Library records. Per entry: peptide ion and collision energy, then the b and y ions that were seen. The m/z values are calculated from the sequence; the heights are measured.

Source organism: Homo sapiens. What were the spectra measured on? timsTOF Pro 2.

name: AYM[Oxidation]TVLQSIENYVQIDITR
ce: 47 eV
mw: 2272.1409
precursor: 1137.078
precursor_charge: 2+
m/z	I	label
276.167	20.75	y2+
382.143	28.30	b3+
389.251	39.62	y3+
483.191	11.32	b4+
504.278	100.00	y4+
582.259	68.85	b5+
695.343	49.05	b6+
745.420	51.90	y6+
844.489	24.52	y7+
1007.552	9.44	y8+
1250.638	42.46	y10+
1363.722	23.58	y11+
1691.896	10.38	y14+

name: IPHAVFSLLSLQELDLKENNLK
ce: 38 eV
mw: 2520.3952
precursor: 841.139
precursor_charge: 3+
m/z	I	label
419.240	15.59	b4+
429.756	100.00	y7++
488.283	70.12	y4+
589.850	83.11	b11++
617.325	18.18	y5+
665.377	15.59	b6+
745.420	90.92	y6+
752.409	71.44	b7+
865.493	33.76	b8+
973.531	32.47	y8+
978.577	51.95	b9+
1343.717	15.59	y11+
1456.801	14.28	y12+

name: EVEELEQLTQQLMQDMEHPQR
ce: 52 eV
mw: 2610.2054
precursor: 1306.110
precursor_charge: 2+
m/z	I	label
303.178	37.26	y2+
400.230	39.21	y3+
487.203	16.99	b4+
537.289	100.00	y4+
600.288	22.88	b5+
666.332	40.53	y5+
729.330	15.03	b6+
797.372	88.23	y6+
857.389	22.22	b7+
912.399	14.38	y7+
970.473	35.30	b8+
1040.458	22.88	y8+
1071.521	24.18	b9+
1171.498	16.99	y9+
1284.582	16.35	y10+
1327.638	23.54	b11+
1412.641	28.10	y11+
1571.762	15.03	b13+
1641.747	16.99	y13+
1699.821	6.54	b14+

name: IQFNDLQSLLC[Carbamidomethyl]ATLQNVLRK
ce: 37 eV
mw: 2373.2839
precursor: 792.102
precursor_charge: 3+
m/z	I	label
242.150	86.23	b2+
389.218	56.25	b3+
416.298	36.25	y3+
503.261	61.23	b4+
515.366	87.50	y4+
521.822	68.75	y9++
601.837	87.50	y10++
618.288	31.25	b5+
629.409	28.76	y5+
658.379	52.49	y11++
757.468	100.00	y6+
758.437	53.76	y13++
822.467	36.25	y14++
879.009	12.50	y15++
936.522	30.00	y16++
971.600	48.75	y8+
1042.637	77.49	y9+
1067.078	27.49	y18++
1131.107	79.98	y19++
1172.631	45.00	b10+
1202.667	32.50	y10+
1315.751	43.75	y11+
1428.836	41.26	y12+

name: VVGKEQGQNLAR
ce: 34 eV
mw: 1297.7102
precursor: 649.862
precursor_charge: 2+
m/z	I	label
473.283	35.06	y4+
641.362	100.00	b6+
658.363	38.96	y6+
915.464	31.18	y8+
1100.581	12.99	y10+

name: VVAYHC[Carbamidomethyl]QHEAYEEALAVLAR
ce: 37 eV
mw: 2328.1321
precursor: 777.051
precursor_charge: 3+
m/z	I	label
199.144	68.07	b2+
270.181	52.78	b3+
359.240	28.47	y3+
458.309	7.64	y4+
498.229	40.28	b8++
529.346	22.22	y5+
562.751	28.47	b9++
570.303	50.00	b5+
598.269	74.32	b10++
642.430	53.47	y6+
679.801	37.50	b11++
713.467	28.47	y7+
744.322	43.07	b12++
842.509	16.66	y8+
844.362	16.66	b14++
858.393	9.03	b7+
900.904	7.64	b15++
936.423	25.00	b16++
948.955	40.97	y16++
971.552	15.28	y9+
985.957	74.32	b17++
995.452	14.59	b8+
1066.005	100.00	y18++
1134.615	33.33	y10+
1205.652	48.61	y11+
1334.695	6.95	y12+

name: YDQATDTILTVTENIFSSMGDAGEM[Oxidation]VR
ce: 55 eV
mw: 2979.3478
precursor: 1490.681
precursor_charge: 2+
m/z	I	label
478.193	70.51	b4+
607.287	100.00	y5+
678.324	88.53	y6+
981.413	45.90	y9+
1529.672	37.70	y14+

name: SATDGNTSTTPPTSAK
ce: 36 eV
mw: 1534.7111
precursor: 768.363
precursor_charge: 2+
m/z	I	label
260.124	30.62	b3+
305.182	19.40	y3+
375.151	10.35	b4+
406.230	12.07	y4+
432.173	8.62	b5+
503.282	29.74	y5+
546.215	28.03	b6+
600.335	100.00	y6+
647.263	20.26	b7+
701.383	15.52	y7+
734.295	16.81	b8+
802.430	25.44	y8+
835.343	4.31	b9+
889.463	29.74	y9+
936.391	18.53	b10+
990.510	25.44	y10+
1104.553	13.37	y11+
1161.575	4.74	y12+
1276.602	4.31	y13+
1318.576	21.56	b14+
1377.649	5.17	y14+
1389.613	14.66	b15+